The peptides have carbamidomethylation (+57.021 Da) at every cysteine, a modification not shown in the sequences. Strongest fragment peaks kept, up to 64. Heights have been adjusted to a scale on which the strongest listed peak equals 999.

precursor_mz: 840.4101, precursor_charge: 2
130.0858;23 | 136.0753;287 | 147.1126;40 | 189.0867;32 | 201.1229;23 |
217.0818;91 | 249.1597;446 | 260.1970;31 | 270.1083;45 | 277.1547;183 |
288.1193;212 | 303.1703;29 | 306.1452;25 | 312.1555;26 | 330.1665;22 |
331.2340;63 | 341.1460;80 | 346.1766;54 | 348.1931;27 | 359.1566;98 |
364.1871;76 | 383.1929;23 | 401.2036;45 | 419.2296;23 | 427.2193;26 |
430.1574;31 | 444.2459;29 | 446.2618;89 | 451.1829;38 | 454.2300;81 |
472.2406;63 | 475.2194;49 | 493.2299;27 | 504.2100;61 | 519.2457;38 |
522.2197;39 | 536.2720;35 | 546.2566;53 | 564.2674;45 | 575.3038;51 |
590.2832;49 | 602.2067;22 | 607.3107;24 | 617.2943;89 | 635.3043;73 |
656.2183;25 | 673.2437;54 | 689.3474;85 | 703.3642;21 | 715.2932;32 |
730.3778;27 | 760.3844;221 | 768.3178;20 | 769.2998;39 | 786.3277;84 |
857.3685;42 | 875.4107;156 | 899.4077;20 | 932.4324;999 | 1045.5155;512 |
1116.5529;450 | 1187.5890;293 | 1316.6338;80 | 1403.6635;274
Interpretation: YLSEAALGDANEDAIK (0.99)
Modified residues: none
Molecular formula: C72H114N18O28
Calculated monoisotopic mass: 1678.8050 Da
Mass error: +0.4 ppm
Matched intensity: 85%
Cleavages seen: 14 of 15
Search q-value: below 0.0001
Neutral mass: 1678.806 Da
Order not shown by the fragments: Y1-L2
Assigned peaks: y1 (147.1126); y2 (260.1970); y3 (331.2340); y4 (446.2618); y5 (575.3038); y6 (689.3474); y7 (760.3844); y8 (875.4107); y9 (932.4324); y10 (1045.5155); y11 (1116.5529); y12 (1187.5890); y13 (1316.6338); y14 (1403.6635); b2 (277.1547); b3 (364.1871); b4 (493.2299); b5 (564.2674); b6 (635.3043); y1-NH3 (130.0858); b3-H2O (346.1766); b4-H2O (475.2194); b5-H2O (546.2566); b6-H2O (617.2943); b7-H2O (730.3778); a2 (249.1597); a5 (536.2720); a6 (607.3107); internal SE-CO (189.0867); internal LS (201.1229); internal SE (217.0818); internal SEA-H2O (270.1083); internal SEA (288.1193); internal LSE-H2O (312.1555); internal LSE (330.1665); internal SEAA (359.1566); internal LSEA (401.2036); internal DANE (430.1574); immonium Y (136.0753)

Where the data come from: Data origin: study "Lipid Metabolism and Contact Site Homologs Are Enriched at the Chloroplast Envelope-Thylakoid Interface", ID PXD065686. The sample originates from Lathyrus oleraceus. Conditions of this sample: material: chloroplast membrane fraction; extract: sucrose gradient membrane fraction, in-gel tryptic digest. For digestion, trypsin was used. Measured on Orbitrap Eclipse.